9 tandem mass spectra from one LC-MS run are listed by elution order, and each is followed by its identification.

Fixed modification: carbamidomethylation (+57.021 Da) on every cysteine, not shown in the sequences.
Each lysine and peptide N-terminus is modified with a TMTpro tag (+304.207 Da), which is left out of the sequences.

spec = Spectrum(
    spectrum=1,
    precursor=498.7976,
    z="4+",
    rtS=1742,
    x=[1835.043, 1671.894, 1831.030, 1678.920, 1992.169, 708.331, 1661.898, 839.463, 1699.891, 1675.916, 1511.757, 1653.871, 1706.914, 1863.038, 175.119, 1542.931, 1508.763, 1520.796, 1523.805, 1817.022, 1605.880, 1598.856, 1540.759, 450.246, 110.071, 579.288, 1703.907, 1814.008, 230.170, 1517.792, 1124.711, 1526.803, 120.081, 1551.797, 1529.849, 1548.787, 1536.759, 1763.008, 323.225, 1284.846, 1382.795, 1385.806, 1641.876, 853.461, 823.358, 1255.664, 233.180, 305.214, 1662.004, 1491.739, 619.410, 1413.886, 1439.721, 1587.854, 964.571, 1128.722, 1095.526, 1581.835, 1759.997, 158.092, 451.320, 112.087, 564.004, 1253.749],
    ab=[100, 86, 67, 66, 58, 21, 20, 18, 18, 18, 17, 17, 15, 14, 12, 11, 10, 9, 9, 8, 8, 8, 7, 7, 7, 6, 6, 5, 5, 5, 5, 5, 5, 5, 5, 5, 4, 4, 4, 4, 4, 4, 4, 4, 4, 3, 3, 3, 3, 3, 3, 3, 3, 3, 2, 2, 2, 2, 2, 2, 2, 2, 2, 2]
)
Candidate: KKDEEFQR
Posterior probability: 0.90
Fragment matches: 175.12 [y1], 450.25 [y3], 579.29 [y4], 708.33 [y5], 823.36 [y6], 1255.66 [y7], 1284.85 [b3], 1413.89 [b4], 1542.93 [b5], 564.00 [b6^3], 158.09 [y1-NH3], 1992.17 [precursor], 112.09 [Imm-R-NH3], 120.08 [Imm-F], 305.21 [cleaved tag]

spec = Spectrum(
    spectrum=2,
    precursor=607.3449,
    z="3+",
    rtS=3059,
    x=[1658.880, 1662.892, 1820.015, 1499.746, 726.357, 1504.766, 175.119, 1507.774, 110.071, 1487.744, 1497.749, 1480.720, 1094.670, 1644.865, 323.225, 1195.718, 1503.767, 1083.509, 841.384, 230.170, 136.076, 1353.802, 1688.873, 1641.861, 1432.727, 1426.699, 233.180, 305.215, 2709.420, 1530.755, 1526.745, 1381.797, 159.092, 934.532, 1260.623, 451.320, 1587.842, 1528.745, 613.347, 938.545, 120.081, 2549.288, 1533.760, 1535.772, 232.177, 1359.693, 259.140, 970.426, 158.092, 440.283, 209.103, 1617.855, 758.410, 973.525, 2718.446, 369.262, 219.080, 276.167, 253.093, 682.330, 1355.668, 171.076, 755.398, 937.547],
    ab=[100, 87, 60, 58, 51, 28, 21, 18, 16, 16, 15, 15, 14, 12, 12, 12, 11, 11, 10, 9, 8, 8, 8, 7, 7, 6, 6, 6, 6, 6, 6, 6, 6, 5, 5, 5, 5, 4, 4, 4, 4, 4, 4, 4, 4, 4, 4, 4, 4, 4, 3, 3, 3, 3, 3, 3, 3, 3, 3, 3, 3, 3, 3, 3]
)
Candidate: KLEDTWYTR
Posterior probability: 0.99
Fragment matches: 175.12 [y1], 276.17 [y2], 726.36 [y5], 841.38 [y6], 970.43 [y7], 1083.51 [y8], 369.26 [b1^2], 1094.67 [b4], 1195.72 [b5], 1381.80 [b6], 158.09 [y1-NH3], 259.14 [y2-NH3], 1353.80 [a6], 1820.02 [precursor], 136.08 [Imm-Y], 159.09 [Imm-W], 305.22 [cleaved tag]

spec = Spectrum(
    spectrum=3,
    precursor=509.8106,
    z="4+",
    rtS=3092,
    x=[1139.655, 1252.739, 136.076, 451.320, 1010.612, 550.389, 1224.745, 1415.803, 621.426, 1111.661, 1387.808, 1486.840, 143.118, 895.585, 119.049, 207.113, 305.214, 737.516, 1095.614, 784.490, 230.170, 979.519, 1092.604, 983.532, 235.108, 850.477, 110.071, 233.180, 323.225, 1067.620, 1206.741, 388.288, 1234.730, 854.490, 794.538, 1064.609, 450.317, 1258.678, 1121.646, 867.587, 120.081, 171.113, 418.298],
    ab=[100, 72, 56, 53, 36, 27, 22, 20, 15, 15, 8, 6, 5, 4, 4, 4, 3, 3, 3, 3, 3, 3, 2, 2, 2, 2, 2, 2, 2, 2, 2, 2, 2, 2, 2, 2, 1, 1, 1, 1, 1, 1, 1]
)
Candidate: KGTDELYAVK
Posterior probability: 0.99
Fragment matches: 451.32 [y1], 550.39 [y2], 621.43 [y3], 784.49 [y4], 737.52 [b1], 794.54 [b2], 895.59 [b3], 1010.61 [b4], 1139.66 [b5], 1252.74 [b6], 1415.80 [b7], 1486.84 [b8], 1121.65 [b5-H2O], 1234.73 [b6-H2O], 867.59 [a3], 1111.66 [a5], 1224.75 [a6], 1387.81 [a7], 143.12 [AV-CO internal], 171.11 [AV internal], 207.11 [YA-CO internal], 235.11 [YA internal], 136.08 [Imm-Y], 305.21 [cleaved tag]

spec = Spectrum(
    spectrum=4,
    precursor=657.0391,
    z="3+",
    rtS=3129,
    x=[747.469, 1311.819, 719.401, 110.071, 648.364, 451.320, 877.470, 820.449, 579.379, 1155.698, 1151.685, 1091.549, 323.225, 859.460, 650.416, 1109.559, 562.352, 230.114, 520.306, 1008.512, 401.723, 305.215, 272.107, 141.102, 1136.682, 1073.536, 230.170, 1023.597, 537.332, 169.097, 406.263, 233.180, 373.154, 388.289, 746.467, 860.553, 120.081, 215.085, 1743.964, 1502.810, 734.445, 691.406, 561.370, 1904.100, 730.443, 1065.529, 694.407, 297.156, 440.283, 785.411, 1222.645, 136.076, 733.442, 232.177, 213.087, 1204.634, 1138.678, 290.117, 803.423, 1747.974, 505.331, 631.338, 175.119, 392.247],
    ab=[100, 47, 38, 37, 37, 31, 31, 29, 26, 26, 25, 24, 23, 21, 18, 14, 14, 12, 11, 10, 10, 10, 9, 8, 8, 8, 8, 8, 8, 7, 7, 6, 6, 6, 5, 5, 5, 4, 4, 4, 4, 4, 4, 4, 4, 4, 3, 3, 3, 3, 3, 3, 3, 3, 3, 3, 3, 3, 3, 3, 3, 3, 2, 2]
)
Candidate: TNQATGMTLPAQK
Posterior probability: 0.99
Fragment matches: 451.32 [y1], 579.38 [y2], 650.42 [y3], 747.47 [y4], 860.55 [y5], 406.26 [b1], 520.31 [b2], 648.36 [b3], 719.40 [b4], 820.45 [b5], 877.47 [b6], 1008.51 [b7], 1109.56 [b8], 1222.65 [b9], 561.37 [y2-H2O], 562.35 [y2-NH3], 730.44 [y4-NH3], 631.34 [b3-NH3], 803.42 [b5-NH3], 859.46 [b6-H2O], 1091.55 [b8-H2O], 1204.63 [b9-H2O], 691.41 [a4], 141.10 [PA-CO internal], 169.10 [PA internal], 230.11 [ATG internal], 272.11 [TGM-H2O internal], 290.12 [TGM internal], 297.16 [PAQ internal], 305.22 [cleaved tag]

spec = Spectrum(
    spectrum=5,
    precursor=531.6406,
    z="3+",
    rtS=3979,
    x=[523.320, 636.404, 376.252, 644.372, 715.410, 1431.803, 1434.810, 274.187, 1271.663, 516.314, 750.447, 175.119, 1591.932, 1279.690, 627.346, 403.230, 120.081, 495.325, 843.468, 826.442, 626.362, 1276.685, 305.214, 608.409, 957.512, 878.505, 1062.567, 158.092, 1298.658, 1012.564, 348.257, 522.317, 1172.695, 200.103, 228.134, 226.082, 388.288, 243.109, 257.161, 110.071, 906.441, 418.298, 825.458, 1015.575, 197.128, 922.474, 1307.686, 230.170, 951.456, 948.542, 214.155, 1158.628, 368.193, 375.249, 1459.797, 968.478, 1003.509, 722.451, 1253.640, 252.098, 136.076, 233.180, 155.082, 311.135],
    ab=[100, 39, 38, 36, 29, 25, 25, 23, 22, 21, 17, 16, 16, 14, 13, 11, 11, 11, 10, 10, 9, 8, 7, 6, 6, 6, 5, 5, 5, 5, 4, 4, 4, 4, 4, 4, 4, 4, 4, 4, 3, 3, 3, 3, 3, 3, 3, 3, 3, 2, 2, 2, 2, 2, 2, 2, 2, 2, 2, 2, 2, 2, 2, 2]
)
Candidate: AFLNQAQIEVR
Posterior probability: 0.99
Fragment matches: 175.12 [y1], 274.19 [y2], 403.23 [y3], 516.31 [y4], 644.37 [y5], 715.41 [y6], 843.47 [y7], 957.51 [y8], 376.25 [b1], 523.32 [b2], 636.40 [b3], 750.45 [b4], 878.51 [b5], 158.09 [y1-NH3], 257.16 [y2-NH3], 626.36 [y5-H2O], 627.35 [y5-NH3], 825.46 [y7-H2O], 826.44 [y7-NH3], 348.26 [a1], 495.33 [a2], 608.41 [a3], 722.45 [a4], 200.10 [QA internal], 228.13 [LN internal], 243.11 [NQ internal], 120.08 [Imm-F], 305.21 [cleaved tag]

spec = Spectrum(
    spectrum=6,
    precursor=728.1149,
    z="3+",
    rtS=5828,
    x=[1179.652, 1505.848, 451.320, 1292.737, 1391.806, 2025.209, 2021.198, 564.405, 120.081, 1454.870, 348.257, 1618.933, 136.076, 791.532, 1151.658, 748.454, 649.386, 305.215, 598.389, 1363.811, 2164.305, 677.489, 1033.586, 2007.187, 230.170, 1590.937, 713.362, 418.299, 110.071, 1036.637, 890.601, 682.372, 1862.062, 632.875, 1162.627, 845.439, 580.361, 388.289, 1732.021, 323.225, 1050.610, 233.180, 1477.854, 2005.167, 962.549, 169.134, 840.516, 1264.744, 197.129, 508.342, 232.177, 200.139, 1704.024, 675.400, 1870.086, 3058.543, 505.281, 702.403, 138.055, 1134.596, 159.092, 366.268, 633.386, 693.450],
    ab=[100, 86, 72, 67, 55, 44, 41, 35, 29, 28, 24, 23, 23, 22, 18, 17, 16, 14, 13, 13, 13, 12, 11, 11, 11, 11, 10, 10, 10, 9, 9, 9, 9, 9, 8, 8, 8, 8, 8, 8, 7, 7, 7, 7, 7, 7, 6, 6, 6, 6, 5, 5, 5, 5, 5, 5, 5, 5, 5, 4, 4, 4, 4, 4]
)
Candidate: MRPTFLEIVNLLK
Posterior probability: 0.99
Fragment matches: 451.32 [y1], 564.41 [y2], 677.49 [y3], 791.53 [y4], 890.60 [y5], 1050.61 [b6], 1179.65 [b7], 1292.74 [b8], 1391.81 [b9], 1505.85 [b10], 1618.93 [b11], 1732.02 [b12], 1033.59 [b6-NH3], 1162.63 [b7-NH3], 1151.66 [a7], 1264.74 [a8], 1363.81 [a9], 1477.85 [a10], 1590.94 [a11], 120.08 [Imm-F], 305.22 [cleaved tag]
Apparently also in the isolation window: SSAVVVDAIPVFLEK, charge 3, m/z 728.10; its peaks: 580.36 [y2], 649.39 [b4], 693.45 [y3], 748.45 [b5], 840.52 [y4], 962.55 [b7], 1036.64 [y6], 1704.02 [y13]

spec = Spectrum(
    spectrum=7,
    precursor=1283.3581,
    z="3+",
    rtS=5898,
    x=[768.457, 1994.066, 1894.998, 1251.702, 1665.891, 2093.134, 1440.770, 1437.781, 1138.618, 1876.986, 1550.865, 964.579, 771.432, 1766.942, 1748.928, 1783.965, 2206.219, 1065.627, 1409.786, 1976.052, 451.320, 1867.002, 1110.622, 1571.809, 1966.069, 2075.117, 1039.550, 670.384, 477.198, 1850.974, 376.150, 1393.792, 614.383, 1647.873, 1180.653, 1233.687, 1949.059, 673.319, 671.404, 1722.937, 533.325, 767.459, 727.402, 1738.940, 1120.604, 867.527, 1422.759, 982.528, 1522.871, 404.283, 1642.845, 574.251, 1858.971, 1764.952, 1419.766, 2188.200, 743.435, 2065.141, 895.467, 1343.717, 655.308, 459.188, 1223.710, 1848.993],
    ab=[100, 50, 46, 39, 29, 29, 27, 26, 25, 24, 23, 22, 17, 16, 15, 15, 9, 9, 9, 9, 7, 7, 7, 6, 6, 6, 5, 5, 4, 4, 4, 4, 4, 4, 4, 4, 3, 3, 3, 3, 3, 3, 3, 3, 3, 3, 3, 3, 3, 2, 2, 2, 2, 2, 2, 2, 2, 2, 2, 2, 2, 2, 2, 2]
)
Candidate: VEHTPNGVLWLDTQVVLAMPYDTPVPGYK
Posterior probability: 0.99
Fragment matches: 451.32 [y1], 614.38 [y2], 671.40 [y3], 768.46 [y4], 867.53 [y5], 964.58 [y6], 1065.63 [y7], 1180.65 [y8], 1343.72 [y9], 1440.77 [y10], 1571.81 [y11], 1642.85 [y12], 404.28 [b1], 533.33 [b2], 670.38 [b3], 771.43 [b4], 982.53 [b6], 1039.55 [b7], 1138.62 [b8], 1251.70 [b9], 1437.78 [b10], 1550.87 [b11], 1665.89 [b12], 1766.94 [b13], 1895.00 [b14], 1994.07 [b15], 2093.13 [b16], 2206.22 [b17], 1422.76 [y10-H2O], 1120.60 [b8-H2O], 1233.69 [b9-H2O], 1419.77 [b10-H2O], 1647.87 [b12-H2O], 1748.93 [b13-H2O], 1876.99 [b14-H2O], 1976.05 [b15-H2O], 2075.12 [b16-H2O], 2188.20 [b17-H2O], 743.44 [a4], 1110.62 [a8], 1223.71 [a9], 1409.79 [a10], 1522.87 [a11], 1738.94 [a13], 1867.00 [a14], 1966.07 [a15], 2065.14 [a16], 376.15 [PYD internal], 477.20 [PYDT internal], 574.25 [PYDTP internal], 673.32 [PYDTPV internal]

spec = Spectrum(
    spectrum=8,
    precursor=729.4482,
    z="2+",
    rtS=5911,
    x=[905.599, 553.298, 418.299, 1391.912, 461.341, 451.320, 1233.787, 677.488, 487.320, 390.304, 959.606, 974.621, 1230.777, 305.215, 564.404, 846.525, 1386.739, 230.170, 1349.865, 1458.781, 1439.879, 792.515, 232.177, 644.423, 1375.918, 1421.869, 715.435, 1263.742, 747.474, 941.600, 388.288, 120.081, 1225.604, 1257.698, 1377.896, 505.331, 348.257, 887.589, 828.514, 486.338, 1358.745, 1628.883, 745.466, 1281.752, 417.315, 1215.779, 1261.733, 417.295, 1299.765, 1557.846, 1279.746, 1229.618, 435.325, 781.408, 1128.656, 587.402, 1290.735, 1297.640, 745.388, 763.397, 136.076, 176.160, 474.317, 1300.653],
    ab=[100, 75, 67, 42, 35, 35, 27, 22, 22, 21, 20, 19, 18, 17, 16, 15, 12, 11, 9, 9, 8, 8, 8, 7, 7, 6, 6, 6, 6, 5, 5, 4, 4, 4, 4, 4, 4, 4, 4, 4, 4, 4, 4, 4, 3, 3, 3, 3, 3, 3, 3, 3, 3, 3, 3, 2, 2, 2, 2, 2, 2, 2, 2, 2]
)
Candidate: M[Oxidation]TIDLLK
Posterior probability: 0.99
Fragment matches: 451.32 [y1], 564.40 [y2], 677.49 [y3], 792.52 [y4], 905.60 [y5], 553.30 [b2], 781.41 [b4], 887.59 [y5-H2O], 763.40 [b4-H2O], 305.22 [cleaved tag]

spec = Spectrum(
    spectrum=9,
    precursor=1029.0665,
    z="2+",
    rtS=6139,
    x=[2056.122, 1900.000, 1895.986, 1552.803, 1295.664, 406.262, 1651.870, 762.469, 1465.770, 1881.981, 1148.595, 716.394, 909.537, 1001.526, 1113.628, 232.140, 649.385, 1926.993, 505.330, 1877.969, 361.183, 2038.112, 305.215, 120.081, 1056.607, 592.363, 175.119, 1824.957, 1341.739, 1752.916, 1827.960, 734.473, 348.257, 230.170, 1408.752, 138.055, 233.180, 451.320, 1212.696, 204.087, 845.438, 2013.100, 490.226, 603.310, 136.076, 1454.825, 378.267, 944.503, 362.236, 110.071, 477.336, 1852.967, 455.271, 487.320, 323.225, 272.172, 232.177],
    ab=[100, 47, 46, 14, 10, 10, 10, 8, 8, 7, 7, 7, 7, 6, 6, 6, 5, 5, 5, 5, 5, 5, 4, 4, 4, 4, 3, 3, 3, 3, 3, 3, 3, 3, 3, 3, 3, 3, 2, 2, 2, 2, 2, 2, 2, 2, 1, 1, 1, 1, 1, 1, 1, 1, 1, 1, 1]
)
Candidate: TVSGIFFGVELLEEGR
Posterior probability: 0.99
Fragment matches: 175.12 [y1], 232.14 [y2], 361.18 [y3], 490.23 [y4], 603.31 [y5], 716.39 [y6], 845.44 [y7], 944.50 [y8], 1001.53 [y9], 1148.60 [y10], 1295.66 [y11], 1408.75 [y12], 1465.77 [y13], 1552.80 [y14], 1651.87 [y15], 406.26 [b1], 505.33 [b2], 592.36 [b3], 649.39 [b4], 762.47 [b5], 909.54 [b6], 1056.61 [b7], 1113.63 [b8], 1212.70 [b9], 1341.74 [b10], 1454.83 [b11], 487.32 [b2-H2O], 378.27 [a1], 477.34 [a2], 734.47 [a5], 120.08 [Imm-F], 305.22 [cleaved tag]

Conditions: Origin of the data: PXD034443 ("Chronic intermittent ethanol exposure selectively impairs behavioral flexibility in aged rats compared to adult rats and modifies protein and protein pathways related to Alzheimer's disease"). The analysed material came from Rattus norvegicus. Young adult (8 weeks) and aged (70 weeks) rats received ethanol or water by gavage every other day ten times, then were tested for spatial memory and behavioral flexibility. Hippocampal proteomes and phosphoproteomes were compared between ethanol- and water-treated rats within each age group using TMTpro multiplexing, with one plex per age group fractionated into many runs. Experimental condition: material: hippocampus; time: aged (70 weeks old at start); tmt mix: ethanol gavage and water gavage rats; fraction: 8. Protease used: trypsin. Which instrument? Q Exactive HF.